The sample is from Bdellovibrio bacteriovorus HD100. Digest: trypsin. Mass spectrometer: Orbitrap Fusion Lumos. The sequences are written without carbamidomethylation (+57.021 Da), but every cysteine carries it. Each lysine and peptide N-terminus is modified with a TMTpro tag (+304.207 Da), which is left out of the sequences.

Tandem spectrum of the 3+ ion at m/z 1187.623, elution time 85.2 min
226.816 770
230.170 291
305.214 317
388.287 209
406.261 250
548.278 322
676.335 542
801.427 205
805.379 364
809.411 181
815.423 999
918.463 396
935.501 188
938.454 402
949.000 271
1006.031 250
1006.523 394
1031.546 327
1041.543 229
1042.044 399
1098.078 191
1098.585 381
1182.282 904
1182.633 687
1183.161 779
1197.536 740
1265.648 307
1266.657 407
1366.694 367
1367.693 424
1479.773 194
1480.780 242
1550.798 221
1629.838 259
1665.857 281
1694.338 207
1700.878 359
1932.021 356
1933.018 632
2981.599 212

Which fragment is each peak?
ion	m/z
y5	548.278
y6	676.335
y7	805.379
y8	918.463
y9	1031.546
y11	1265.648
y12	1366.694
y13	1479.773
y18	1932.021
b1	406.261
b5	809.411
b6	938.454
b9	1197.536
b10	1629.838
b10(2+)	815.423
b13(2+)	949.000
b14(2+)	1006.031
b15(2+)	1041.543
b16(2+)	1098.078
cleaved tag	305.214
b15(2+) M+1	1042.044
b16(2+) M+1	1098.585
y11 M+1	1266.657
y12 M+1	1367.693
y13 M+1	1480.780
y18 M+1	1933.018

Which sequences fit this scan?
1. TGSMQEGSDKPGLNALTAYLLEQGTQSR - 99%